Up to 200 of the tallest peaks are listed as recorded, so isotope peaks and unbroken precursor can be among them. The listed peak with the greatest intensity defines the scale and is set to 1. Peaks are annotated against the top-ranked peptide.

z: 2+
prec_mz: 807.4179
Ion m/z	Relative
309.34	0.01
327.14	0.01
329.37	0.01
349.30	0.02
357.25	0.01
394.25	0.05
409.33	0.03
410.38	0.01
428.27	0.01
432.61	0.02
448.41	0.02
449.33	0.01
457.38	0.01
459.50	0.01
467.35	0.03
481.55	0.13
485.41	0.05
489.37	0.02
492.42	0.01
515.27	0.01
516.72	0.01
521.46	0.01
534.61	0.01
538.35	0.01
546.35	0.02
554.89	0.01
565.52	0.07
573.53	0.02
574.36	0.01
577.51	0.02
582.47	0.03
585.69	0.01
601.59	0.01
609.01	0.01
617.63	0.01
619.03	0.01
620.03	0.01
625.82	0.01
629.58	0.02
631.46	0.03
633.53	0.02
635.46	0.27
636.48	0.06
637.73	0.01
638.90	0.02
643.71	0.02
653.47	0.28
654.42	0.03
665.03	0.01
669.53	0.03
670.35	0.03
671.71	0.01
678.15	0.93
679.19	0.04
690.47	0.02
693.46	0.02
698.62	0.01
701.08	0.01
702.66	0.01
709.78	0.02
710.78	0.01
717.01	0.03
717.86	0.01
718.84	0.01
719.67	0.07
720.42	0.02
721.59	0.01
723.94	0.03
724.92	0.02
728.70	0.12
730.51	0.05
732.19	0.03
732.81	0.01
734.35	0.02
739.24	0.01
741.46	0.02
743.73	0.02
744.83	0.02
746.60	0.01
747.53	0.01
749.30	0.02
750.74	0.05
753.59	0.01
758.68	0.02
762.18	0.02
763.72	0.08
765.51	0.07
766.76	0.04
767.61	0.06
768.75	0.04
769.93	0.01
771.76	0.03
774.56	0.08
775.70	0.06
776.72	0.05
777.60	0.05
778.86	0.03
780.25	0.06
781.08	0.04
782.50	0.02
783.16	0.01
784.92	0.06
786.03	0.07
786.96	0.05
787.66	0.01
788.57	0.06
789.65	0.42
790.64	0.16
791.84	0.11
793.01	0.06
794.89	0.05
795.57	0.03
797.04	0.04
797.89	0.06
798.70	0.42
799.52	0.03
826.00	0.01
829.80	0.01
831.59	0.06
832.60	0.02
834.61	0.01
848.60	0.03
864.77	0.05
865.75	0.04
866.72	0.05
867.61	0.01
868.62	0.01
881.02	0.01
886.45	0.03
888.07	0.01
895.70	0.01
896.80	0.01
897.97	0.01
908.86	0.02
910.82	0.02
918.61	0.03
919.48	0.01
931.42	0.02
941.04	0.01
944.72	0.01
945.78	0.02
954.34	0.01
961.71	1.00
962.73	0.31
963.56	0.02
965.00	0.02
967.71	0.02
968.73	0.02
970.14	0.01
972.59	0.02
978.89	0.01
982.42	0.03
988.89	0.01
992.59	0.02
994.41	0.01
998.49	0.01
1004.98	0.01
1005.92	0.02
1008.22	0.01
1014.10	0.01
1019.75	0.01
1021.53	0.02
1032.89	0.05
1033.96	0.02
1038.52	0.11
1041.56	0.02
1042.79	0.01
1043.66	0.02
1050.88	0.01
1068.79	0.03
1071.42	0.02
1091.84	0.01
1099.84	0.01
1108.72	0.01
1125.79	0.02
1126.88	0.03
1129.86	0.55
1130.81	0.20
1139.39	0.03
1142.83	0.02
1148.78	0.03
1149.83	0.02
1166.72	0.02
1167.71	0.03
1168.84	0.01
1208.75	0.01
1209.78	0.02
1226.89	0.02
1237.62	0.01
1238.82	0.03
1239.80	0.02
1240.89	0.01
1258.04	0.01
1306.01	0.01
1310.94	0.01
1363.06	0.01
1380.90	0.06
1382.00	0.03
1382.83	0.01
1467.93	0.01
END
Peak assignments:
767.61,y7
864.77,y8 +P
961.71,y9 +P
481.55,y9++
1129.86,y11 +PA
678.15,y13++ +PQ
728.70,y14++ +T
485.41,b5
582.47,b6 +P
653.47,b7 +A
467.35,b5-H2O
635.46,b7-H2O
798.70,prec-H2O++
654.42,b7 isotope
768.75,y7 isotope
962.73,y9 isotope
1130.81,y11 isotope
Best match: SATPQPAPPPPPATER (0.99)
Calculated monoisotopic mass: 1612.8209 Da; Precursor error: +0.2 ppm; Bond coverage: 7 of 15; Residues whose order the peaks leave open: S1-A2, P4-Q5, P10-R16

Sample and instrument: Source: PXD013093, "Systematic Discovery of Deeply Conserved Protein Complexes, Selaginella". Sample organism: Selaginella moellendorffii. The sample: run type: fraction series; material: green tissue; extract: native protein extract, size exclusion chromatography; fraction: SEC fraction 23. For digestion, trypsin was used. Measured on Orbitrap Fusion Lumos. Fragment masses are of low resolution, good to about 0.5 m/z.